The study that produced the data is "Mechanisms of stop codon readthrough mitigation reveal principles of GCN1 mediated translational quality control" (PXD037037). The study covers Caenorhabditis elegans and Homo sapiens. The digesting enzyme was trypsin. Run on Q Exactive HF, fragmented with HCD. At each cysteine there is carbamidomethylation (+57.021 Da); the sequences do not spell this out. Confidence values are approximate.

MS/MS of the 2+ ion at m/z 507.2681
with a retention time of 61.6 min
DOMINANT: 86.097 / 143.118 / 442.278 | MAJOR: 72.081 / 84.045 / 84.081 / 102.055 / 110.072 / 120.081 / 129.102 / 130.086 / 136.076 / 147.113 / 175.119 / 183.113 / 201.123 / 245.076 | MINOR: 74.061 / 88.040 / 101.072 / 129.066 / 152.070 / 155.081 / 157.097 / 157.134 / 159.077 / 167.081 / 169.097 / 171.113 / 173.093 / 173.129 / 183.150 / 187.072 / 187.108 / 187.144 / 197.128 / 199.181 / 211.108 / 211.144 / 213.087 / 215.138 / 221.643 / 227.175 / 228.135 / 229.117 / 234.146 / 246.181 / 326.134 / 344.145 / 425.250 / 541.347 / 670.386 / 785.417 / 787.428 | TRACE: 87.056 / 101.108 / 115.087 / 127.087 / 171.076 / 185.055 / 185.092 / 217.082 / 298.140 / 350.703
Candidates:
1) EVDEVPIGR [99%]
PTMs: none
Chemical formula: C43H72N12O16
Theoretical neutral mass: 1012.5189 Da
Matched intensity: 41%
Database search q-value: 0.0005
Source protein: Moesin/ezrin/radixin homolog 1 (frm-1, G5EEG8)
Observed mass: 1012.522 Da
Peak assignments: 86.097 (imm(L/I)), 442.278 (y4), 72.081 (imm(V)), 201.123 (a2), 102.055 (a1), 175.119 (y1), 84.045 (imm(E-H2O)), 785.417 (y7), 211.108 (b2-H2O), 541.347 (y5), 326.134 (b3-H2O), 88.040 (imm(D)), 670.386 (y6), 229.117 (b2), 221.643 (y4++), 344.145 (b3), 425.250 (y4-NH3)